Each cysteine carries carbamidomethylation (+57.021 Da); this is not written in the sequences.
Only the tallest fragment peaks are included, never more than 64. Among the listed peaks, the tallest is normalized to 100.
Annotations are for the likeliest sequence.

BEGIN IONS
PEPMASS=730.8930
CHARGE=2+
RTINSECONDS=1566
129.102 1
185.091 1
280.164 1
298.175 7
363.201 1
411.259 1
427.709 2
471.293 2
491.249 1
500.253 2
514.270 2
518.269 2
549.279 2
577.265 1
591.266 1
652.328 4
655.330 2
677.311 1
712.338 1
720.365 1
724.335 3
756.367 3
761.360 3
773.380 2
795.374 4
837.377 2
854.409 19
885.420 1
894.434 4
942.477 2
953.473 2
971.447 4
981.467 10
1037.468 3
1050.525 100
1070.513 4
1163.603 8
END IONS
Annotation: 185.091 (b2) | 280.164 (b3-H2O) | 298.175 (b3) | 411.259 (b4) | 427.709 (y9++) | 514.270 (y6) | 837.377 (y9-NH3) | 854.409 (y9) | 953.473 (y10) | 1050.525 (y11) | 1163.603 (y12)
Proposed peptides: {"SPLLPVPNEGGAPGR": 0.90}
Mods: none | Formula: C64H105N19O20 | Monoisotopic mass: 1459.7783 Da | Error: -4.7 ppm | Share of listed intensity explained: 69% | Bond coverage: 6 of 14 | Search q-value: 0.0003 | Protein match: C2 Aida-type domain-containing protein (PPAR00522_LOCUS1287, A0A7S0UKK5) | Residues: 210-224 | Order taken from the database: S1-P2, P7-E9, G10-R15

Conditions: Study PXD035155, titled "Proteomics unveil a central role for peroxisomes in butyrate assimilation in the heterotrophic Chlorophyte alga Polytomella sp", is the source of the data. Source species: Polytomella sp. SAG 198.80. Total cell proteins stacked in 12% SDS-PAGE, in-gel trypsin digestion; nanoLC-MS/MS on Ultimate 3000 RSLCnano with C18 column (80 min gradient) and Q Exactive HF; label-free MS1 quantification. Sample details: strain: SAG 198.80; material: cells; medium: HBP medium with butyrate (1 gC/L); time: exponential growth phase. Digestion was done with trypsin. What were the spectra measured on? Q Exactive HF.